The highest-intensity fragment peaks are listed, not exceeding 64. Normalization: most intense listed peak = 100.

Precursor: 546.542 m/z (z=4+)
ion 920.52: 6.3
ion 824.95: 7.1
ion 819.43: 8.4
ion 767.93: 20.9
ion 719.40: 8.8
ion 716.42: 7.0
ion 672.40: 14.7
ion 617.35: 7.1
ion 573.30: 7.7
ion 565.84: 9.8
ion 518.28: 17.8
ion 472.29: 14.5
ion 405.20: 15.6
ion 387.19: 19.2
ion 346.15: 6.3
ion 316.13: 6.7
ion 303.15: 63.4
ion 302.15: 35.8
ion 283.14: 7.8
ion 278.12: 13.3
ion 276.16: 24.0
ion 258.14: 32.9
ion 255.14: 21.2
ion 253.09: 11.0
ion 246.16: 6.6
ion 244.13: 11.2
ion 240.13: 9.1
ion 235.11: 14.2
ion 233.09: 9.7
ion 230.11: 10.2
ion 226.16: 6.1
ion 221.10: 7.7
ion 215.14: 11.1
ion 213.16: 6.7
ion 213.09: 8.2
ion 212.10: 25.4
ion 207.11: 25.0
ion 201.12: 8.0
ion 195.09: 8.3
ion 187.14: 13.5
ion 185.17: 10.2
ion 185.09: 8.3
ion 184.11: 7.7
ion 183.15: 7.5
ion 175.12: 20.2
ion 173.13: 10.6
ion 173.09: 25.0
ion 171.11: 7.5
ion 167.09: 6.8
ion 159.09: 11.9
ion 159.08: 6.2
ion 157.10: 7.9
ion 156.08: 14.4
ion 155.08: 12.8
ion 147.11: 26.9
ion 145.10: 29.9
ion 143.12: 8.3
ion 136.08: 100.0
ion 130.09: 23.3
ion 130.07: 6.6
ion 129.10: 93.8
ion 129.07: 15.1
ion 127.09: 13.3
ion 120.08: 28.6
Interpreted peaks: 147.11: y1 +K | 276.16: y2 +E | 405.20: y3 +E | 518.28: y4 +I | 617.35: y5 +V | 716.42: y6 +V | 719.40: y12(2+) | 767.93: y13(2+) +P | 824.95: y14(2+) +N | 129.07: b2 +GA | 230.11: b3 +T | 129.10: y1-18 | 130.09: y1-17 | 258.14: y2-18 | 130.07: y2-17(2+) | 387.19: y3-18 | 212.10: b3-18 | 283.14: b4-18 | 244.13: int. ATA | 136.08: imm(Y)
Top hit: GATAAYNPPKRQPDVVIEEK [almost certain]
Modified residues: none
Elemental formula: C96H155N27O31
Calculated mass: 2182.1382 Da
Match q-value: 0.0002
Neutral mass: 2182.139 Da
Residues the ladder does not order: G1-A2, A4-Y6, P9-D14

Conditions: The sample: material: conidial surface peptides (trypsin shaving); medium: potato dextrose agar. The peptides come from proteins digested with trypsin. Which instrument? Q Exactive HF.